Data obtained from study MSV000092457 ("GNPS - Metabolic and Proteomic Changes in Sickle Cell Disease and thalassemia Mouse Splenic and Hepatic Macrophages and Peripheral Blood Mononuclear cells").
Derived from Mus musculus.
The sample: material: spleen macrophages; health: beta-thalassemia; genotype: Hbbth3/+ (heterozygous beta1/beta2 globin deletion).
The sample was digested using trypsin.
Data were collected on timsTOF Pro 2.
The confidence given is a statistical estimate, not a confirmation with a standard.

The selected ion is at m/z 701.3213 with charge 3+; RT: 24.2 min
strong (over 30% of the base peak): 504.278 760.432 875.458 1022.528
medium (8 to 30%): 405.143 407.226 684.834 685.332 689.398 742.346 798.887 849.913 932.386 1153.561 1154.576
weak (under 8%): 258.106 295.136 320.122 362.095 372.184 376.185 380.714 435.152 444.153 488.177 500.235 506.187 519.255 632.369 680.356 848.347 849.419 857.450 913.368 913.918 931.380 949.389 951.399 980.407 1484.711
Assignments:
ion	m/z
y3	407.226
y4	504.278
y5	632.369
y6	689.398
y7	760.432
y7^2+	380.714
y8	875.458
y9	1022.528
y10	1153.561
y13^2+	684.834
y14^2+	742.346
y15^2+	798.887
y16^2+	849.419
b3	258.106
b4	405.143
b5	506.187
b9	848.347
b10	949.389
y8-H2O	857.450
y17-H2O^2+	913.918
b5-H2O	488.177
b10-H2O	931.380
int(DAGK)	372.184
int(DAM(+15.99)T)	435.152
y13^2+ iso1	685.332
Call: ADAM(+15.99)TLDGGTMFDAGKPPYK, firm
Chemical formula: C91H140N22O31S2
Calculated monoisotopic mass: 2100.9496 Da
Bond coverage: 14 of 19
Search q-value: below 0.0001
Source protein: Lactotransferrin (Ltf, P08071)
Taxon: Mus musculus
Order not fixed by the main ion series: A1-A3, P18-K20